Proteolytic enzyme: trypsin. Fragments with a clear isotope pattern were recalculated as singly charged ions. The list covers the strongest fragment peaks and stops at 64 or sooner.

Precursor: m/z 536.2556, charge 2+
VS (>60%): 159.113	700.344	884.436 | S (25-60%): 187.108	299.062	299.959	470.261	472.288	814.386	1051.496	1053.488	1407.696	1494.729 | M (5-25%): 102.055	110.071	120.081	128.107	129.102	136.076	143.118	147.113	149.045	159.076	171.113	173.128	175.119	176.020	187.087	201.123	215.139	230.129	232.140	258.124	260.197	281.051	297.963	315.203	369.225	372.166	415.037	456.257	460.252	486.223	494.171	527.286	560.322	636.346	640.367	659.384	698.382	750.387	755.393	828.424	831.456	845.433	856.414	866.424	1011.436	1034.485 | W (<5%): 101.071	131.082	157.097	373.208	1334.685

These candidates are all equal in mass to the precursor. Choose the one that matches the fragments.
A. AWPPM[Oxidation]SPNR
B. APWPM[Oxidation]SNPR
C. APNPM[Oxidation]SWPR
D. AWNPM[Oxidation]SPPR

Result: D, AWNPM[Oxidation]SPPR. Matching b and y ions: 3 for A, 1 for B, 1 for C and 7 for D.

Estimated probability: 99%
Matched peaks:
mz,ion
700.344,y6
814.386,y7
258.124,b2
636.346,y6-CH4SO
750.387,y7-CH4SO
230.129,a2
175.119,y1
456.257,y4
372.166,b3
369.225,y3